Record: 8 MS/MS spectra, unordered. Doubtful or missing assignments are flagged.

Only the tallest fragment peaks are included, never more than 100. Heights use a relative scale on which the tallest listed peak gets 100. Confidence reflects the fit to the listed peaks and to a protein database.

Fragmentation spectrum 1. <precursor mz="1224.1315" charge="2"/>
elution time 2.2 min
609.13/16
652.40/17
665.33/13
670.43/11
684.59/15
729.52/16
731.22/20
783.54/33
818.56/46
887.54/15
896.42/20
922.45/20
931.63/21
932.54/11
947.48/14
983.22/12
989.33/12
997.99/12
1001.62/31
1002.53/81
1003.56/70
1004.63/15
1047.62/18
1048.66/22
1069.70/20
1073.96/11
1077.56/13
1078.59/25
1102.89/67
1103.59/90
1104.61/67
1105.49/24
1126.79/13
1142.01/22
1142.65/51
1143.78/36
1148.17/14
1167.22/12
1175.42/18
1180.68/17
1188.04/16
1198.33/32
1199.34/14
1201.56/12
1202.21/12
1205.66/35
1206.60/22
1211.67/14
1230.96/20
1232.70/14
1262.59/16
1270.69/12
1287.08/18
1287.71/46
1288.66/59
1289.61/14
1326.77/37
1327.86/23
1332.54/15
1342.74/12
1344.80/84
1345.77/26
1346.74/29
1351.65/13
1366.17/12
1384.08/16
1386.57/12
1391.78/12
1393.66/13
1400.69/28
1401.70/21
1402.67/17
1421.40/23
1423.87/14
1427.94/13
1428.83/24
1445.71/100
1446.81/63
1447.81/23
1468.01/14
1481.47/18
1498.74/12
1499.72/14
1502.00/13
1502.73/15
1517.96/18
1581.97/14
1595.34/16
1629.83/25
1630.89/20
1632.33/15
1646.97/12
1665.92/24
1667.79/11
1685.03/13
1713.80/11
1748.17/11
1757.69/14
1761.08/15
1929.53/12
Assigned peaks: 818.56 is y7, 931.63 is y8, 1002.53 is y9, 1103.59 is y10, 1287.71 is y12, 1400.69 is y13, 1502.00 is y14, 684.59 is b7, 783.54 is b8, 1047.62 is b10, 1344.80 is b13, 1445.71 is b14, 1629.83 is b16, 1270.69 is y12-NH3, 1142.65 is b11-H2O, 1326.77 is b13-H2O, 932.54 is y8+i, 1104.61 is y10+i, 1143.78 is b11-H2O+i, 1327.86 is b13-H2O+i, 1345.77 is b13+i, 1401.70 is y13+i, 1446.81 is b14+i, 1630.89 is b16+i
Match: GALVDDIVYTIALTAIQASQ(deam)QQQ - unlikely, 30%; alternatively GALVDDIVYTIALTAIQASQQ(deam)QQ - unlikely, 20%; alternatively GALVDDIVYTIALTAIQASQQQQ(deam) - unlikely, 15%; alternatively GALVDDIVYTIALTAIQASQQQ(deam)Q - unlikely, 15%

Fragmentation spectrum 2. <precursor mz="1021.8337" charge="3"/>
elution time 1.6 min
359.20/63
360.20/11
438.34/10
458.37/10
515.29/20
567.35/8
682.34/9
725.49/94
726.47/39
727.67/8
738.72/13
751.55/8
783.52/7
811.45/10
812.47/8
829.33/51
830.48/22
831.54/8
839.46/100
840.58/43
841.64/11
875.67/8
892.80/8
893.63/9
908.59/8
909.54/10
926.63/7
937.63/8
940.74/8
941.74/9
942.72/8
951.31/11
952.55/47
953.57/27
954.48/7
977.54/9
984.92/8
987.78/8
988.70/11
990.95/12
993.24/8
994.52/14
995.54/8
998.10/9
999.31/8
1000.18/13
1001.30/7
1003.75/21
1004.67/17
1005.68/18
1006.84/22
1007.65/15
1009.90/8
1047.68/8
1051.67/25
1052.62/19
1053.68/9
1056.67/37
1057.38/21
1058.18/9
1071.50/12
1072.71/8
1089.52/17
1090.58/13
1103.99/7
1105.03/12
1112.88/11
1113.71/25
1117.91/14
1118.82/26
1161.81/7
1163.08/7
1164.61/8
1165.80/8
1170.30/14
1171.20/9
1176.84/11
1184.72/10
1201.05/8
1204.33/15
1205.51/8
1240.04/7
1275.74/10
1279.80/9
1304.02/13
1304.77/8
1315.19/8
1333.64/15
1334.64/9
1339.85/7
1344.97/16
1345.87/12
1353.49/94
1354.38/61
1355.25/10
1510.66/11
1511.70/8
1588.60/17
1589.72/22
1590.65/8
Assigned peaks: 359.20 is y3, 458.37 is y4, 515.29 is y5, 725.49 is y7, 839.46 is y8, 952.55 is y9, 1051.67 is y10, 1164.61 is y11, 1279.80 is y12, 738.72 is y14²⁺, 438.34 is b4, 567.35 is b5, 682.34 is b6, 829.33 is b7, 1089.52 is b9, 1333.64 is b11, 1588.60 is b14, 892.80 is b16²⁺, 1056.67 is b19²⁺, 1170.30 is b21²⁺, 1353.49 is b25²⁺, 1240.04 is y23-H2O²⁺, 1071.50 is b9-H2O, 998.10 is b18-H2O²⁺, 1103.99 is b20-H2O²⁺, 360.20 is y3+i, 726.47 is y7+i, 830.48 is b7+i, 840.58 is y8+i, 953.57 is y9+i, 1052.62 is y10+i, 1090.58 is b9+i, 1334.64 is b11+i
Match: INPIEDM(ox)PYDEN(-nh3)GTPVDIVLNPLGVPSR - likely, 70%

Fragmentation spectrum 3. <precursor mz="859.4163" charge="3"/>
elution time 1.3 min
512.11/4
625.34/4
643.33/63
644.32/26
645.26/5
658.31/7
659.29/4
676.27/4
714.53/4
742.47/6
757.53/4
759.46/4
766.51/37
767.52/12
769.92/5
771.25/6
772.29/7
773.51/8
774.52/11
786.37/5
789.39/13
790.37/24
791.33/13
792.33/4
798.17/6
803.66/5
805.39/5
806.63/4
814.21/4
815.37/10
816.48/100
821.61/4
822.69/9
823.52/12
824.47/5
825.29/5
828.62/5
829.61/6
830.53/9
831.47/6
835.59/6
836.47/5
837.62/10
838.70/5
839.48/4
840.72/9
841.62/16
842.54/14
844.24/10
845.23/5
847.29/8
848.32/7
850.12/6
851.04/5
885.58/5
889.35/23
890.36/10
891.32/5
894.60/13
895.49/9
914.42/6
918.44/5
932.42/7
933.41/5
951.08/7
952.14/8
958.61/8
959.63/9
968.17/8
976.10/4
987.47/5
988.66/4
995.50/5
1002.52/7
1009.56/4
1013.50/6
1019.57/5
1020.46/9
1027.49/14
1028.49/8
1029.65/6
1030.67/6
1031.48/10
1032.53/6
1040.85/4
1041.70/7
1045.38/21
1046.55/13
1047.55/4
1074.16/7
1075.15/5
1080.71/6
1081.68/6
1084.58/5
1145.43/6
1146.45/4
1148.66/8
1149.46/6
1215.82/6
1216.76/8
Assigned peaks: 643.33 is y6, 790.37 is y7, 889.35 is y8, 1020.46 is y9, 766.51 is y14²⁺, 894.60 is y16²⁺, 676.27 is b7, 789.39 is b8, 932.42 is b9, 1045.38 is b10, 658.31 is b7-H2O, 914.42 is b9-H2O, 1027.49 is b10-H2O, 958.61 is b18-H2O²⁺, 644.32 is y6+i, 659.29 is b7-H2O+i, 791.33 is y7+i, 890.36 is y8+i, 933.41 is b9+i, 1028.49 is b10-H2O+i, 1046.55 is b10+i
Match: TTDVTGTIE(me)LPEGVEMVM(ox)PGDNIK - possible, 40%

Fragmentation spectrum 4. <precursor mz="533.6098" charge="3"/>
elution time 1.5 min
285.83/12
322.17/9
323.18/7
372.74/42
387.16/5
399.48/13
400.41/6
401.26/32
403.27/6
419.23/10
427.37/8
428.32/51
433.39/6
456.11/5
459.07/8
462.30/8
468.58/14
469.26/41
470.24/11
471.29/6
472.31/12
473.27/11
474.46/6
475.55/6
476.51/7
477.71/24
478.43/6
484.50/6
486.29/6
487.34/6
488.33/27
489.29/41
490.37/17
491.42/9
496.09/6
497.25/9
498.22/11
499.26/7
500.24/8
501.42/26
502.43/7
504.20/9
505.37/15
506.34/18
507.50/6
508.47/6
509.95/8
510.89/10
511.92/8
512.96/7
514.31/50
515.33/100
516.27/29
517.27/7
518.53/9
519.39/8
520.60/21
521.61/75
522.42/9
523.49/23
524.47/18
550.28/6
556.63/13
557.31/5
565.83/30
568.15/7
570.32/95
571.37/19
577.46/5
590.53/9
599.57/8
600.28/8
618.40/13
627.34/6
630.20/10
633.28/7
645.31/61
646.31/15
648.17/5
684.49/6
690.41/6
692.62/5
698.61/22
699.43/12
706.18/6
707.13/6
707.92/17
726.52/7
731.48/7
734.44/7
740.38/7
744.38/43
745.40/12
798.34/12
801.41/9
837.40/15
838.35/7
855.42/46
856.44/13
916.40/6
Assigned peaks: 322.17 is y2, 469.26 is y3, 570.32 is y4, 285.83 is y4²⁺, 798.34 is y6, 855.42 is y7, 428.32 is y7²⁺, 477.71 is y8²⁺, 600.28 is y10²⁺, 707.92 is y12²⁺, 498.22 is b5, 645.31 is b6, 744.38 is b7, 372.74 is b7²⁺, 801.41 is b8, 916.40 is b9, 515.33 is b10²⁺, 565.83 is b11²⁺, 627.34 is b6-H2O, 401.26 is b8²⁺ or b4, 470.24 is y3+i, 571.37 is y4+i, 646.31 is b6+i, 745.40 is b7+i, 856.44 is y7+i
Match: IATDPFVGN(deam)LTFFR - probable, 95%
Elemental formula: C76H111N17O21 | Theoretical neutral mass: 1597.8140 Da | Mass error: -4.0 ppm | Bonds covered: 10 of 13 | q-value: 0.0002

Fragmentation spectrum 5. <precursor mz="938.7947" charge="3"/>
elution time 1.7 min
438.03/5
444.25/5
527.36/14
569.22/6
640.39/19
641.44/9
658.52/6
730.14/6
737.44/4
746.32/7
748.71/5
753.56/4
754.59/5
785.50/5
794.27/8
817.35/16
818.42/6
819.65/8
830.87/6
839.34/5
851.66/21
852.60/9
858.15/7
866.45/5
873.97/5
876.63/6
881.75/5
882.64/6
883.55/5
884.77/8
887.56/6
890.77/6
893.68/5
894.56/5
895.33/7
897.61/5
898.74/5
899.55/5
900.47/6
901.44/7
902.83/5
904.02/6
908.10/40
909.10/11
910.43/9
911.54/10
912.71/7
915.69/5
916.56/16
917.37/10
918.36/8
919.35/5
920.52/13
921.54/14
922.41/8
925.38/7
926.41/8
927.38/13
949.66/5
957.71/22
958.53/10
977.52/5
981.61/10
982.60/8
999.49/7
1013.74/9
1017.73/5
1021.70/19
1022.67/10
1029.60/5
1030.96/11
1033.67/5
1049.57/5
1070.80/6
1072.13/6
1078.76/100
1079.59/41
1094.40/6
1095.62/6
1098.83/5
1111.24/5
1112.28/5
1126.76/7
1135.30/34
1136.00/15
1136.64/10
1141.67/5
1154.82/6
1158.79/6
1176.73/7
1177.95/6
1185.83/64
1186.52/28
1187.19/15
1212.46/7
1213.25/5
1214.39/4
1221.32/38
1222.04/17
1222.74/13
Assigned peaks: 746.32 is y6, 817.35 is y7, 916.56 is y8, 1029.60 is y9, 851.66 is y15²⁺, 908.10 is y16²⁺, 957.71 is y17²⁺, 1021.70 is y18²⁺, 1078.76 is y19²⁺, 1135.30 is y20²⁺, 1185.83 is y21²⁺, 1221.32 is y22²⁺, 444.25 is b5, 900.47 is b9, 999.49 is b10, 527.36 is b6-H2O, 640.39 is b7-H2O, 981.61 is b10-H2O, 641.44 is b7-H2O+i, 818.42 is y7+i, 917.37 is y8+i
Match: LGAMATINQVIDQETAQLVAEEM(ox)GHK as its M+1 isotope - likely, 75%; alternatively LGAMATINQVIDQETAQ(deam)LVAEEM(ox)GHK - unlikely, 10%

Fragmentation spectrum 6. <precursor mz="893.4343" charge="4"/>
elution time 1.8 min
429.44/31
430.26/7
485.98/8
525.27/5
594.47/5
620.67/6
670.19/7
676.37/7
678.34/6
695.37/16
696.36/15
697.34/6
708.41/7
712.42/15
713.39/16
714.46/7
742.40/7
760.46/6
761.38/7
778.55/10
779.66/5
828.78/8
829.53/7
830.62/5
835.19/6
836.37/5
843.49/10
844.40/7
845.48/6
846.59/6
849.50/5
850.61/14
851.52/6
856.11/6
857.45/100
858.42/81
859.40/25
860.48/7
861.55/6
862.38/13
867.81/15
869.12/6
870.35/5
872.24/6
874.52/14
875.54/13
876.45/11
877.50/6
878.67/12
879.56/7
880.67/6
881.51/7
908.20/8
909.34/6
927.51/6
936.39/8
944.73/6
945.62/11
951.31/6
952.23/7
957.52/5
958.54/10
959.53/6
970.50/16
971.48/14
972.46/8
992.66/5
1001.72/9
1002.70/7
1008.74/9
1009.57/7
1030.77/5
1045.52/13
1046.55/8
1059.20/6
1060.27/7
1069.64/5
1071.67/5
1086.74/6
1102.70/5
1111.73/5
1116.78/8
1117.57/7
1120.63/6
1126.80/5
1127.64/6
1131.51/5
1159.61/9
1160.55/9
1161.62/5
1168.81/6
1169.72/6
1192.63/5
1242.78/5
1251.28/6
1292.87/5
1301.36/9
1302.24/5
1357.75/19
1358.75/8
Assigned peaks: 760.46 is y7, 857.45 is y8, 429.44 is y8²⁺, 970.50 is y9, 485.98 is y9²⁺, 1069.64 is y10, 850.61 is y16²⁺, 908.20 is y17²⁺, 1008.74 is y19²⁺, 713.39 is b7, 1127.64 is b11, 778.55 is b15²⁺, 1301.36 is b25²⁺, 1357.75 is b26²⁺, 742.40 is y7-H2O, 525.27 is b5-H2O, 695.37 is b7-H2O, 714.46 is b7+i
Match: EAN(deam)NLGIPVFAIVDTNSDPDGVDFVIPGNDDAIR - possible, 45%; alternatively EANN(deam)LGIPVFAIVDTNSDPDGVDFVIPGNDDAIR - possible, 45%

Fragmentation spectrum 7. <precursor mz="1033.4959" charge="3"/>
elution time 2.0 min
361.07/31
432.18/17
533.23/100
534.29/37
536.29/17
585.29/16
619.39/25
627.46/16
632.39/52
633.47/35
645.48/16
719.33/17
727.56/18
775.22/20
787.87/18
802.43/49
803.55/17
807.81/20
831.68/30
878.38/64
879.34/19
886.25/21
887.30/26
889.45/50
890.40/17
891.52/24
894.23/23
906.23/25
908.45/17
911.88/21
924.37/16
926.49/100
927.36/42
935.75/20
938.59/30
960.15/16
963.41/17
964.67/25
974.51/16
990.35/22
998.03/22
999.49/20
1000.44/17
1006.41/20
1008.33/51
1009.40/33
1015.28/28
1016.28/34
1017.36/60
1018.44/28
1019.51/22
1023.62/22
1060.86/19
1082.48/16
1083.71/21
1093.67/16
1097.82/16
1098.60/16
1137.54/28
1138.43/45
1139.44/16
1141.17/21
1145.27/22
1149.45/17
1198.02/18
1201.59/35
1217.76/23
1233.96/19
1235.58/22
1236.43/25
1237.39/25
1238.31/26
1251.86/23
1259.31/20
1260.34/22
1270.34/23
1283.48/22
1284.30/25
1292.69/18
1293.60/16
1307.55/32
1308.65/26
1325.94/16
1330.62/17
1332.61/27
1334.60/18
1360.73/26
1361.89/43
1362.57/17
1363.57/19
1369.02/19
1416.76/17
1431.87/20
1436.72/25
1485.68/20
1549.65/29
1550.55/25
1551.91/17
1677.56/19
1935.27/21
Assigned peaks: no ion series assigned
Match: no peptide assigned

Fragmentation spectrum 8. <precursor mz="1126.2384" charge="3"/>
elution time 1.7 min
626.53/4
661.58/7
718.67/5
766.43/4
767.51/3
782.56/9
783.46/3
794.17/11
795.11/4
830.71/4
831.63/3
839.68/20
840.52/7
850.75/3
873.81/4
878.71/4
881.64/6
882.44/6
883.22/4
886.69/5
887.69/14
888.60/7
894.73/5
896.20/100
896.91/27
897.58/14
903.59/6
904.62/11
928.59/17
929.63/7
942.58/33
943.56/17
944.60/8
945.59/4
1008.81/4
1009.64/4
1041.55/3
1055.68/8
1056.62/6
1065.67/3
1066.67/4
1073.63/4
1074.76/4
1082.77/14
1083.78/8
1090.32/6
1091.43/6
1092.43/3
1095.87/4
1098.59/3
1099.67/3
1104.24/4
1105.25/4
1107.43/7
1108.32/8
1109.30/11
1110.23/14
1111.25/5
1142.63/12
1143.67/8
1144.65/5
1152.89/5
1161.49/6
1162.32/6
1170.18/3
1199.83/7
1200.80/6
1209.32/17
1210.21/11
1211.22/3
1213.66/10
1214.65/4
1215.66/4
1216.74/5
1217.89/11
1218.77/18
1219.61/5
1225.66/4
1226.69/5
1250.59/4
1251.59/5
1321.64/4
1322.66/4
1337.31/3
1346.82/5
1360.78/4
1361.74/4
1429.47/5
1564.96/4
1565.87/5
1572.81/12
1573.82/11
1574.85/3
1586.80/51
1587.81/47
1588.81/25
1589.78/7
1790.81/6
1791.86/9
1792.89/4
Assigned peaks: no ion series assigned
Match: unknown

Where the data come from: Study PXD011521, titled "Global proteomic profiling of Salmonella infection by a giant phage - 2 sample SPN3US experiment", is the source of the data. The digestion used trypsin. Measurements were performed with LTQ Orbitrap Velos as the instrument. Fragment m/z values are accurate only to about 0.5.